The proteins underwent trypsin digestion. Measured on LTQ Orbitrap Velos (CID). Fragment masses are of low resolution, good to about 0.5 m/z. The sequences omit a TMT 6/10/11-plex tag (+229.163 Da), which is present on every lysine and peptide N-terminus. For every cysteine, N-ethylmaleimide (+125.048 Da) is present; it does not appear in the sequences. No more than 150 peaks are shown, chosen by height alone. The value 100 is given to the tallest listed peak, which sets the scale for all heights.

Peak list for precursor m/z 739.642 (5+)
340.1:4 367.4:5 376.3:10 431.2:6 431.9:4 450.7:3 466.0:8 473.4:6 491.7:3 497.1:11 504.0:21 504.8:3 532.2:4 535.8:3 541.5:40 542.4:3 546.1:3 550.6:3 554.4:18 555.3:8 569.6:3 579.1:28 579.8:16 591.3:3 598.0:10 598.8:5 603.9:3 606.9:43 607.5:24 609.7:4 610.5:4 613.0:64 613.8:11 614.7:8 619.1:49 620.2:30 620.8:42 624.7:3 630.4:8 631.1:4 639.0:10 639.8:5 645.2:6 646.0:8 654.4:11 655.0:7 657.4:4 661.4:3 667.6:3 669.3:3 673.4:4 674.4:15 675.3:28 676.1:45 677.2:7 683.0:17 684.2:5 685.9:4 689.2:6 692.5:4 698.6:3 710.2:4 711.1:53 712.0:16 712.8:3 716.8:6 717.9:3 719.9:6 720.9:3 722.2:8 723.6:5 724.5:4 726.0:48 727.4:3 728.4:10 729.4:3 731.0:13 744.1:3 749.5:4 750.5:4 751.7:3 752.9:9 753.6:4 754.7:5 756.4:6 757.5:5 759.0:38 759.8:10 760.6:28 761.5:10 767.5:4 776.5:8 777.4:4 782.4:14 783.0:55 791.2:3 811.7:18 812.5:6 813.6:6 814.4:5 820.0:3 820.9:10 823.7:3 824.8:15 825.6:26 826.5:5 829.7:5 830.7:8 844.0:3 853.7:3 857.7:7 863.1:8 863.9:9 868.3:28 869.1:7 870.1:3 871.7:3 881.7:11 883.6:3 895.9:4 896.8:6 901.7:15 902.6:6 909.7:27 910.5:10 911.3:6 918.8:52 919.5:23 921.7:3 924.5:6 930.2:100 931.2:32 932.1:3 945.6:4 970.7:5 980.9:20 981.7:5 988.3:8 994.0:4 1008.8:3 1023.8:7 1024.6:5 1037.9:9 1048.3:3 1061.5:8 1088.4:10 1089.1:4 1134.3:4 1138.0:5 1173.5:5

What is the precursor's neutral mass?
Result 3693.174 Da; calc: (m/z − 1.00728) × 5.

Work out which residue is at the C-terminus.
The residue is lysine (K).

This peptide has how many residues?
It contains 24 residues.

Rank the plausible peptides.
#1 VNVTHKEEIILTPIEVAIEDMQKK, 99%

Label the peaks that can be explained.
930.2 y12 2+; 613.0 b12 3+; 711.1 y8 2+; 918.8 b12 2+; 619.1 y6 2+; 726.0 b15 3+; 759.0 b16 3+; 760.6 y9 2+; 868.3 b11 2+; 909.7 b12-H2O 2+; 980.9 y13 2+; 811.7 b10 2+; 554.4 y5 2+; 683.0 b14 3+; 881.7 y11 2+; 654.4 y13 3+; 497.1 y4 2+; 1088.4 b15 2+; 376.3 y1

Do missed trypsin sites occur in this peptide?
2 found, after K6 and K23.

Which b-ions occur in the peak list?
b10, b11, b12, b14, b15 and b16.

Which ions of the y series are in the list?
y1, y4, y5, y6, y8, y9, y11, y12 and y13.